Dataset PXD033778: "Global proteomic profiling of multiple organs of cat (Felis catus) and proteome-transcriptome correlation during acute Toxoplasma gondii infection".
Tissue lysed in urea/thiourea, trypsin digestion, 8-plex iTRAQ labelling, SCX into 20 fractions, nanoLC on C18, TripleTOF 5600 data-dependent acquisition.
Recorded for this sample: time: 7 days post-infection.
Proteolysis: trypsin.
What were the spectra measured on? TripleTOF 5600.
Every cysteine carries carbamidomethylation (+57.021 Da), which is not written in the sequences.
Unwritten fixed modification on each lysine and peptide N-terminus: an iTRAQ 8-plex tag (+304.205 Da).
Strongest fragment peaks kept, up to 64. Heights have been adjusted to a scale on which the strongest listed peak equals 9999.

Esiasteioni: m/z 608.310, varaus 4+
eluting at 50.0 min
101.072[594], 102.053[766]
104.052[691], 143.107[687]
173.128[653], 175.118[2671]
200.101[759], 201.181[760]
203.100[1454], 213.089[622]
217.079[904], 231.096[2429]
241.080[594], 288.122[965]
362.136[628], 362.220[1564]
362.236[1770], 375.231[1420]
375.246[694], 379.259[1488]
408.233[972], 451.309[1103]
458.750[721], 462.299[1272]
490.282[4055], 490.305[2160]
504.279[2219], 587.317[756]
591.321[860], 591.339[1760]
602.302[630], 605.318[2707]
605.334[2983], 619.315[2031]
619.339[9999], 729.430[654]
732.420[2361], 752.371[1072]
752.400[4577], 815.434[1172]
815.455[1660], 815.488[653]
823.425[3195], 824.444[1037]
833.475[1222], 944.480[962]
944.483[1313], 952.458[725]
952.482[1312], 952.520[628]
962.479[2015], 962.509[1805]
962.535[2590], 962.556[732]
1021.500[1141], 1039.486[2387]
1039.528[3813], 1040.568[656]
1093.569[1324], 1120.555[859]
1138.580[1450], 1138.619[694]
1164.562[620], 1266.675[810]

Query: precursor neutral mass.
Neutral mass: 2429.211 Da; formula: (m/z − 1.00728) × 4.

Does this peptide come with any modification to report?
No.

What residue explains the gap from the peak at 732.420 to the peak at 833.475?
The gap comes to 101.055. The residue that fits is threonine (T), residue mass 101.048.

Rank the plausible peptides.
GQELTEMAQVSEAFTETVR
Reliability: very high

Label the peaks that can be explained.
y1 at 175.118, y3 at 375.231, y4 at 504.279, y5 at 605.318, y6 at 752.400, y7 at 823.425, y8 at 952.482, y9 at 1039.486, y10 at 1138.580, b1 at 362.236, b3 at 619.339, b4 at 732.420, b5 at 833.475, b6 at 962.509, b7 at 1093.569, y5-H2O at 587.317, y9-H2O at 1021.500, y10-H2O at 1120.555, b3-NH3 at 602.302, b5-H2O at 815.455, b6-H2O at 944.483, a2 at 462.299, a3 at 591.339, int(SEA) at 288.122, imm Q at 101.072, imm M at 104.052

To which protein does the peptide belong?
Alpha-2-macroglobulin (A2M, A0ABI7YCN6), residues 706 to 724.